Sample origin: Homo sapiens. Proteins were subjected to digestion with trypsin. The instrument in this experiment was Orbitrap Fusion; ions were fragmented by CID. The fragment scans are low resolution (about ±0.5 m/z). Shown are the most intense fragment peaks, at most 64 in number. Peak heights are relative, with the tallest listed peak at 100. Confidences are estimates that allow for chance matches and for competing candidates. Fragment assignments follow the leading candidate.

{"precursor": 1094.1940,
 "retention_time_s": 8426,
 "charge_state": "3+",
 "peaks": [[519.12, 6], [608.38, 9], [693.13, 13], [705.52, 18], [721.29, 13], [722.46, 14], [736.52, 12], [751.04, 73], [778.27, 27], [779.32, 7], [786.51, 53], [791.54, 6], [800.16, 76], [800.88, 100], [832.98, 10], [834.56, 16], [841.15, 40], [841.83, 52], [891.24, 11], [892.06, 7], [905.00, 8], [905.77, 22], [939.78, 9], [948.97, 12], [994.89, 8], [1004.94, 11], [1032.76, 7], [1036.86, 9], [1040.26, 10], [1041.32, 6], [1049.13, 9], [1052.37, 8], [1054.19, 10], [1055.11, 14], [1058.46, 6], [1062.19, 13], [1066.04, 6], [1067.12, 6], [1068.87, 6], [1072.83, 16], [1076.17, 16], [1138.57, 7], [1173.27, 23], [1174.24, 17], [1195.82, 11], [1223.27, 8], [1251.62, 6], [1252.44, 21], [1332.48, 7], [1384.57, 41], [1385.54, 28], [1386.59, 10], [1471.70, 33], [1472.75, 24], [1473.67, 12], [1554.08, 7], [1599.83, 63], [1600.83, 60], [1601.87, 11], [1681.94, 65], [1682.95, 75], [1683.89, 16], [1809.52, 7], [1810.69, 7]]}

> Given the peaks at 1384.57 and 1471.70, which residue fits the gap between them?
Gap of 87.13 observed, consistent with residue mass 87.03 for serine (S).

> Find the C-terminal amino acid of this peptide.
Arginine, R.

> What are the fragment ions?
519.12 y4, 778.27 y6, 1384.57 y12, 1471.70 y13, 736.52 y13²⁺, 1681.94 y15, 841.83 y15²⁺, 608.38 b4, 721.29 b5, 834.56 b6, 722.46 b10²⁺, 751.04 b11²⁺, 1599.83 b12, 800.16 b12²⁺, 905.77 b14²⁺, 948.97 b15²⁺, 1138.57 b19²⁺, 1195.82 b20²⁺, 1252.44 b21²⁺, 1332.48 b22²⁺, 1554.08 b26²⁺, 1058.46 y9-H2O, 891.24 y16²⁺ or y7, 779.32 y6 isotope, 1385.54 y12 isotope, 1472.75 y13 isotope, 1600.83 b12 isotope, 1682.95 y15 isotope

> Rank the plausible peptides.
[+229.1629]-SPGHILC[+57.0215]C[+57.0215]EC[+57.0215]GVPISPNPANIC[+57.0215]VAC[+57.0215]LR (very strong)

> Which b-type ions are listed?
b4, b5, b6, b10, b11, b12, b14, b15, b19, b20, b21, b22 and b26.

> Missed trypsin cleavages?
No.